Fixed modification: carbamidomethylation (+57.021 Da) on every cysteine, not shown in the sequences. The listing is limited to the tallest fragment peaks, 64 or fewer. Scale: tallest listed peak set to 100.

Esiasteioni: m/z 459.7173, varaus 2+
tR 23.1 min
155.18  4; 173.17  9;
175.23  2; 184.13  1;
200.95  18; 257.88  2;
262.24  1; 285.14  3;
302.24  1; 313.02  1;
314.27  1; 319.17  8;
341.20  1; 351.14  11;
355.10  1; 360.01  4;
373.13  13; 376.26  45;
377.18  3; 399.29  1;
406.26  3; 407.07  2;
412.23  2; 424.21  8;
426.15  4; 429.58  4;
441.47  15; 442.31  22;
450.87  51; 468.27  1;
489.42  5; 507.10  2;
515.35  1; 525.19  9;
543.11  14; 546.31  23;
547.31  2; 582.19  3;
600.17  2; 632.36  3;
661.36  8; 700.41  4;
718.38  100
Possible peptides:
1) AEGDGLGGSR, 99%
PTMs: none | Error: -0.2 ppm | From protein: Uncharacterized protein (NPIL_72661, A0A8X6MMH5) | Precursor neutral mass: 917.420 Da
Explained peaks: y1 = 175.23, y3 = 319.17, y4 = 376.26, y5 = 489.42, y6 = 546.31, y7 = 661.36, y8 = 718.38, y9^2 = 424.21, b2 = 200.95, b4 = 373.13, b6 = 543.11, y8-18 = 700.41, b6-18 = 525.19, b7-18 = 582.19, a2 = 173.17, p-18^2 = 450.87, y4 iso1 = 377.18, y6 iso1 = 547.31

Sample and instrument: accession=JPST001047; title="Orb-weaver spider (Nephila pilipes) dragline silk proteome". Sample origin: Nephila pilipes. Sample conditions: material: dragline silk. enzyme=trypsin. The measurements were made on LTQ Orbitrap. Fragments were measured at unit resolution, so match them within 0.5 m/z.